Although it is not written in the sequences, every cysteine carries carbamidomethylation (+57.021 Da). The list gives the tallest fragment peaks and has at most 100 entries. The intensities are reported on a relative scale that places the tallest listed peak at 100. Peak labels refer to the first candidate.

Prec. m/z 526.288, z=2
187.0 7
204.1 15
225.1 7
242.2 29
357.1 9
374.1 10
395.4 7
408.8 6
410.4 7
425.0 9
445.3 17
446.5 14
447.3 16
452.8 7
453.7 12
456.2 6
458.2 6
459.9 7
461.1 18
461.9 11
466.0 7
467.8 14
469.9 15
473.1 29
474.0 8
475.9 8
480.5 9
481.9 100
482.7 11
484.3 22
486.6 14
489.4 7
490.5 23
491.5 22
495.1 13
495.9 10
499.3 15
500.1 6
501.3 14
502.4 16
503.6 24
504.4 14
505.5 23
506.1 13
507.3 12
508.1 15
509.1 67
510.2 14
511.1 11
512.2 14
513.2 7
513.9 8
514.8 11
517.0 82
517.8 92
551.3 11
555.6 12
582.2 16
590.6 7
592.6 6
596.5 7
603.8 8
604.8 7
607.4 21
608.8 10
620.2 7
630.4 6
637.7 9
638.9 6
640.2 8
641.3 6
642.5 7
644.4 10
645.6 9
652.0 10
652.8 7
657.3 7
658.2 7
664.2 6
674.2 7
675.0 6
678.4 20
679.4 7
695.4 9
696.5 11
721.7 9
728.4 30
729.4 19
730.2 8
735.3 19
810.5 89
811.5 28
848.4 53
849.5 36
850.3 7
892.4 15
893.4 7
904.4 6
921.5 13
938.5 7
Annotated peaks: y(2) = 204.1, y(4) = 374.1, y(5) = 445.3, y(6) = 582.2, y(7) = 695.4, y(8) = 810.5, y(9) = 938.5, b(2) = 242.2, b(3) = 357.1, b(5) = 607.4, b(6) = 678.4, b(7) = 735.3, b(8) = 848.4, b(9) 2+ = 481.9, b(2)-NH3 = 225.1, precursor-H2O 2+ = 517.0, b(6) 13C = 679.4, y(8) 13C = 811.5, b(8) 13C = 849.5
Hits:
1. LQDLHAGINA (prob. 0.99)
PTMs: none
Monoisotopic mass: 1050.5458 Da
Bond coverage: 9 of 9
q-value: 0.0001
Stretches of unproven order: none

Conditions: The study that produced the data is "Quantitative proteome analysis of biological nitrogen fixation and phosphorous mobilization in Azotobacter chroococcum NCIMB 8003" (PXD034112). The sample: organism: Azotobacter chroococcum; strain: NCIMB 8003; material: cells. Digestion protease: trypsin. Fragmentation was carried out by CID, with Orbitrap Fusion as the instrument. MS2 resolution: low (0.5 m/z tolerance).